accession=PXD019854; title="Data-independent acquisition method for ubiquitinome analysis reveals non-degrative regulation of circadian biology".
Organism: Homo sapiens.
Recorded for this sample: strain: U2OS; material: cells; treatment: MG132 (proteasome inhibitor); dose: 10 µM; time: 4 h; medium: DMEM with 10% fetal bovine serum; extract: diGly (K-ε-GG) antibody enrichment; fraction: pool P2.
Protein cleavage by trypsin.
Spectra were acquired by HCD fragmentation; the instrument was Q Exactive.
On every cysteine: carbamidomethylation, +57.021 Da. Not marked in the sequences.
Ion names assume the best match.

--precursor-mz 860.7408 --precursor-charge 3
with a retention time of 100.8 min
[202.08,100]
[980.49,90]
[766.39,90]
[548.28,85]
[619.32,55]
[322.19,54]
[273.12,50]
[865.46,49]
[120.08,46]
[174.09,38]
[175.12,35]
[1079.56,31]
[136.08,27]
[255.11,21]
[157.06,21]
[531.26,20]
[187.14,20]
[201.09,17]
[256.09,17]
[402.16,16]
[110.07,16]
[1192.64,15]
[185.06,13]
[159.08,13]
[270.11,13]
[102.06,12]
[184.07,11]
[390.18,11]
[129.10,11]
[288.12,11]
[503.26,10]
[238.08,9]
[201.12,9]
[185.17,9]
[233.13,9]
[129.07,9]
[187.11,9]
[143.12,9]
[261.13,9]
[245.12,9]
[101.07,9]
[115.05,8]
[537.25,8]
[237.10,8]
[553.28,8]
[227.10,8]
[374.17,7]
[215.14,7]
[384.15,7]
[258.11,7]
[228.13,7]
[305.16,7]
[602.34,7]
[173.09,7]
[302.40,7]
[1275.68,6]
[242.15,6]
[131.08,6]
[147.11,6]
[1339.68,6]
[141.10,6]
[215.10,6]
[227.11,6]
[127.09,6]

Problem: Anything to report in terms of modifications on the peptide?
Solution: Yes. To be listed: a diglycine remnant of ubiquitin on K10 and oxidation on M11.

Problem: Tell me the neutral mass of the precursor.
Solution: 2579.201 Da [(m/z − 1.00728) × 3].

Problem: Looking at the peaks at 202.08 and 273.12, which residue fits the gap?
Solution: The observed gap, 71.04, agrees with the residue mass of alanine (A), 71.04.

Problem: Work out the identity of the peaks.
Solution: y1 +R = 175.12; y2 +F = 322.19; y4 +PE = 548.28; y5 +A = 619.32; y6 +F = 766.39; y7 +V = 865.46; y8 +D = 980.49; y9 +V = 1079.56; y10 +L = 1192.64; y11 +M(ox) = 1339.68; b2 +NS = 202.08; b3 +A = 273.12; b4 +E = 402.16; y2-NH3 = 305.16; y4-NH3 = 531.26; y11-CH4SO = 1275.68; b2-H2O = 184.07; b2-NH3 = 185.06; b3-H2O = 255.11; b3-NH3 = 256.09; b4-H2O = 384.15; a2 = 174.09; a3 = 245.12; a4 = 374.17; int. SA-CO = 131.08; int. SA = 159.08; int. AE-CO = 173.09; int. VD-CO = 187.11; int. AE = 201.09; int. VD = 215.10; int. PE = 227.10; int. M(ox)L-CO = 233.13; int. AEG = 258.11; int. M(ox)L = 261.13; int. SAE-H2O = 270.11; int. SAE = 288.12; int. K(gg)M(ox) = 390.18; int. K(gg)M(ox)L = 503.26; int. FK(gg)M(ox) = 537.25; int. YFK(gg) = 553.28; E immonium = 102.06; F immonium = 120.08; Y immonium = 136.08

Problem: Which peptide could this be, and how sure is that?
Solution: NSAEGTEYFK(gg)M(ox)LVDVFAPEFR [confident]

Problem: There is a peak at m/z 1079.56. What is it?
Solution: It is y9 at m/z 1079.56: the last 9 residues (VDVFAPEFR), charge 1+.

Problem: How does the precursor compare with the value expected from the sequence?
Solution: Calculated m/z 860.7407 implies an error of +0.1 ppm.

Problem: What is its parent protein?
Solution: WASH complex subunit 4 (WASHC4, Q2M389), residues 983 to 1003.

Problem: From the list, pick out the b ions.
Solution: b2, b3 and b4.